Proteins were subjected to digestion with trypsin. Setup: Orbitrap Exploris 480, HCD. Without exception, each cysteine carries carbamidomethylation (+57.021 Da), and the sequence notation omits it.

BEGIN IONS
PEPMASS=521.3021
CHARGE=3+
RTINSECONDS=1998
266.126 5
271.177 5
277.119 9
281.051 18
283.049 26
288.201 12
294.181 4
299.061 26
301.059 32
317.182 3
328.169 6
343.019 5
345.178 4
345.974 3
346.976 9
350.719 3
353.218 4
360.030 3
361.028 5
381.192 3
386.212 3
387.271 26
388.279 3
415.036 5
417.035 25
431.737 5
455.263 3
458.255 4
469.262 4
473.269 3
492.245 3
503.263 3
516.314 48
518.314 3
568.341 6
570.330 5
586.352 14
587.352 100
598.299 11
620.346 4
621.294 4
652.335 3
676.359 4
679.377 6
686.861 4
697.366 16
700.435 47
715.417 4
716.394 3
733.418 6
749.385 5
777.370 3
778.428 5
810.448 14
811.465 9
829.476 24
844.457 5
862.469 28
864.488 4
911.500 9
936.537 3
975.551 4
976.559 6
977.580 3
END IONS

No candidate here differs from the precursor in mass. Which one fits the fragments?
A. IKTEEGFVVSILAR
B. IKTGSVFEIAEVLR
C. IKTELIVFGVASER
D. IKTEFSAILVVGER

The answer is B. Matched b and y ions per candidate: 0 for A, 14 for B, 1 for C and 0 for D.

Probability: 99%
Fragment ions: 587.352: y5; 516.314: y4; 700.435: y6; 862.469: b8; 387.271: y3; 829.476: y7; 586.352: b6; 288.201: y2; 277.119: int(FE); 811.465: y7-18; 976.559: y8; 568.341: b6-18; 733.418: b7; 271.177: y2-17; 844.457: b8-18; 570.330: y5-17; 431.737: b8^2; 715.417: b7-18; 345.178: int(TGSV); 975.551: b9; 294.181: y5^2; 716.394: b7-17; 350.719: y6^2
Probable co-eluting peptide: MTLVEFFR (2+), giving 598.299: y4; 697.366: y5; 810.448: y6; 911.500: y7